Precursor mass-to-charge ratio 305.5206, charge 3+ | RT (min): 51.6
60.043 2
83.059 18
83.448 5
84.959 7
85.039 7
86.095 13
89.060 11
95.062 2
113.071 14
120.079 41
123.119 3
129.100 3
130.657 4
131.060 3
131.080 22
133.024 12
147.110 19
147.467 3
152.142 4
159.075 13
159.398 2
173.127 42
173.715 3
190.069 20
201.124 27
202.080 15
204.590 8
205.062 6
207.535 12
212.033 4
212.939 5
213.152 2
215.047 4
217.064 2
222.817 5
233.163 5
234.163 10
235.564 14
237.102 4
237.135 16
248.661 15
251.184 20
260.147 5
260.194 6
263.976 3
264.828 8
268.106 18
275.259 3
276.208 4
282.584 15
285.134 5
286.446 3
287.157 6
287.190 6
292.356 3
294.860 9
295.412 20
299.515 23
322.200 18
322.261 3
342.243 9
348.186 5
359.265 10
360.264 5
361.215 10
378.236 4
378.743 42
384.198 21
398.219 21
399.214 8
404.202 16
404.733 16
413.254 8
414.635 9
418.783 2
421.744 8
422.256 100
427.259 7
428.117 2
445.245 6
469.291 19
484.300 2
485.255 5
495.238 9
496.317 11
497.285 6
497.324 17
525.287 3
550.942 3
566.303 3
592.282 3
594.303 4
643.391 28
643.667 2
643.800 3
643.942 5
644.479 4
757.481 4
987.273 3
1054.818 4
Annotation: y(1) (147.110); y(2) (260.194); y(3) (359.265); y(4) (496.317); y(4)^2 (248.661); y(5) (643.391); y(5)^2 (322.200); y(6)^2 (378.743); y(7)^2 (422.256); b(2) (159.075); y(1)-H2O (129.100); y(3)-NH3 (342.243); y(7)-H2O^2 (413.254); a(2) (131.080); p-H2O^3 (299.515); int FHV (384.198); int LFH (398.219); int LFHV (497.285); Imm-S (60.043); Imm-L/I (86.095); Imm-F (120.079)
Best candidate: ASLFHVLK, 0.99
Chemical formula: C44H71N11O10 | Calculated monoisotopic mass: 913.5385 Da | Mass error: +1.6 ppm | Intensity explained: 41% | Backbone bonds with an ion: 7 of 7 | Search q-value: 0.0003 | Protein: Ubiquinone biosynthesis protein (L484_003546, W9RUP4) | Measured neutral mass: 913.540 Da | Order not fixed by the main ion series: none

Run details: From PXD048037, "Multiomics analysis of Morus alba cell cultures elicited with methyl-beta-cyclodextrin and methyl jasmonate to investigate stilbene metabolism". The sample analysed here came from Morus alba. Conditions of this sample: material: suspension culture cells; extract: total protein, phenol extraction, tryptic digest. Cleavage enzyme: trypsin. Recorded with CID fragmentation (instrument: 6550 iFunnel Q-TOF LC/MS).